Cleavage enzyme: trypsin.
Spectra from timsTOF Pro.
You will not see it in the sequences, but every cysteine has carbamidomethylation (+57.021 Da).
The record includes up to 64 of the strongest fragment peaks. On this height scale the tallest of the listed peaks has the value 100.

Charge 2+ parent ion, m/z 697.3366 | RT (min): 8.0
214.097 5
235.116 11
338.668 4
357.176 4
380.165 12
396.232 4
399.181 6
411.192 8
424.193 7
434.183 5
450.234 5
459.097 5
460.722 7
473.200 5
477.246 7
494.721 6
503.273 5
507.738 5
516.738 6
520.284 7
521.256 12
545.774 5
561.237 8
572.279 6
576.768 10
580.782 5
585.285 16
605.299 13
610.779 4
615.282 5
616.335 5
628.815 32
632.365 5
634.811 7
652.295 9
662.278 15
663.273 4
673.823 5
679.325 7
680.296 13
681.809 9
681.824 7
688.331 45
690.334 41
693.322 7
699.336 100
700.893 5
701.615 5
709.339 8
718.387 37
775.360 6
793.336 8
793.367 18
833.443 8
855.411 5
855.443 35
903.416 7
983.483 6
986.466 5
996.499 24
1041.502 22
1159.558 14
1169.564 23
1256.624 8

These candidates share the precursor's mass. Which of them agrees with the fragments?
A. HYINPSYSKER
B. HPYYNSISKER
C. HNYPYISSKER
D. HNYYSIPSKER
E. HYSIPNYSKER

B, sequence HPYYNSISKER. The matched b and y ions number 3 for A, 9 for B, 3 for C, 4 for D and 3 for E.

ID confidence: secure, 99%
Fragment ions: [(688.331, "precursor-H2O++"), (628.815, "y10++"), (996.499, "y8"), (1159.558, "y9"), (380.165, "b3-H2O"), (235.116, "b2"), (1256.624, "y10"), (561.237, "b4"), (833.443, "y7"), (632.365, "y5"), (545.774, "b9++"), (473.200, "b8-NH3++")]